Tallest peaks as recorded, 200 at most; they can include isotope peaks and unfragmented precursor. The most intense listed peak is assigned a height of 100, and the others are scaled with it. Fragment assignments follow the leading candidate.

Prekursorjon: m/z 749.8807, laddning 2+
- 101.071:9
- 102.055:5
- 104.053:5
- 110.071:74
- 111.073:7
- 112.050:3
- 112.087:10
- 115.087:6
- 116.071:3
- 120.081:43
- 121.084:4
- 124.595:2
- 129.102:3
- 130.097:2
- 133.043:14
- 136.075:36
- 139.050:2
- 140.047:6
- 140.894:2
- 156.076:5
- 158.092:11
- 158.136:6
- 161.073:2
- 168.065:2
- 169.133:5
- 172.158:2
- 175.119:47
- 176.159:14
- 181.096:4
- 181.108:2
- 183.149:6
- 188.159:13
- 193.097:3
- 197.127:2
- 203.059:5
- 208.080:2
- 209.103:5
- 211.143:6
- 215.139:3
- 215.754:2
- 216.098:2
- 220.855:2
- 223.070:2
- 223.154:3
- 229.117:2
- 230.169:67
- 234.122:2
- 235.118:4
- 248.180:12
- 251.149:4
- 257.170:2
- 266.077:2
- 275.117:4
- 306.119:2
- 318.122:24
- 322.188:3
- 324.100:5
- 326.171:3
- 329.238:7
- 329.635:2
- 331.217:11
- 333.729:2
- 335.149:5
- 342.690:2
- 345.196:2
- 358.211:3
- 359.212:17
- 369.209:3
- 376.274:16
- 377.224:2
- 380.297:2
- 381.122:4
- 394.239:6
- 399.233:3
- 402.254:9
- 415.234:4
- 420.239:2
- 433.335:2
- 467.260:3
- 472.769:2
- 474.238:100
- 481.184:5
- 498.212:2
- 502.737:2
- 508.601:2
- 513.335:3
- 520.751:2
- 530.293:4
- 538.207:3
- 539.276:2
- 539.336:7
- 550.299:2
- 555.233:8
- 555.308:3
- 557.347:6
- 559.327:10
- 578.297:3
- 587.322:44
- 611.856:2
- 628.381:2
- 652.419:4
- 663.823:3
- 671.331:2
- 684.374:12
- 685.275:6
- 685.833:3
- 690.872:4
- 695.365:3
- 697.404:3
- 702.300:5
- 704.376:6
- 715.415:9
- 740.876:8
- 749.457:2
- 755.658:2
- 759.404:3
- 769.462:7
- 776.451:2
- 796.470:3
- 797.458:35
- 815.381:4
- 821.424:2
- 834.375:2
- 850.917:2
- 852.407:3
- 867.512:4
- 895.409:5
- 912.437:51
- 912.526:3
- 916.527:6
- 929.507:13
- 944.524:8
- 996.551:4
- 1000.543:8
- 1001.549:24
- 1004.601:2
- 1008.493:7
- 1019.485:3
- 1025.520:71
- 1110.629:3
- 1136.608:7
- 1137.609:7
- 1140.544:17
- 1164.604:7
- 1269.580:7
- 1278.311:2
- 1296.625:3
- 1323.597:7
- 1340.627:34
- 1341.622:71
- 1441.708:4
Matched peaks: 175.119 y1; 335.149 y2; 498.212 y3; 555.233 y4; 702.300 y5; 815.381 y6; 912.437 y7; 1025.520 y8; 1140.544 y9; 359.212 b1; 474.238 b2; 587.322 b3; 684.374 b4; 797.458 b5; 944.524 b6; 1001.549 b7; 1164.604 b8; 158.092 y1-NH3; 318.122 y2-NH3; 481.184 y3-NH3; 538.207 y4-NH3; 685.275 y5-NH3; 895.409 y7-NH3; 1008.493 y8-NH3; 331.217 a1; 559.327 a3; 769.462 a5; 916.527 a6; 1136.608 a8; 740.876 prec-H2O++; 183.149 int. LP-CO; 211.143 int. LP; 229.117 int. DL; 324.100 int. YC[Carbamidomethyl]; 326.171 int. DLP; 358.211 int. PLF; 381.122 int. GYC[Carbamidomethyl]; 415.234 int. PLFG; 578.297 int. PLFGY; 112.087 imm. R-NH3; 120.081 imm. F; 133.043 imm. C(cam); 136.075 imm. Y; 230.169 whole tag; 121.084 imm. F iso1; 1137.609 a8 iso1
Peptide call: [TMT6plex]-Q[Deamidated]DLPLFGYC[Carbamidomethyl]R, 99%
PTMs: a TMT 6/10/11-plex tag on the N-terminus, deamidation on Q1 and carbamidomethylation on C9; Chemical formula: C65[13C]4H104N15[15N]O19S; Calculated monoisotopic mass: 1497.7489 Da; Precursor mass error: -1.4 ppm; Bond coverage: 9 of 9; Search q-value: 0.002; Protein's organism: Nematostella vectensis; Neutral mass: 1497.747 Da

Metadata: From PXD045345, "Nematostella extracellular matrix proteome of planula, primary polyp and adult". The sample originates from Nematostella vectensis. Digestion was done with trypsin. Analysis was carried out on Q Exactive.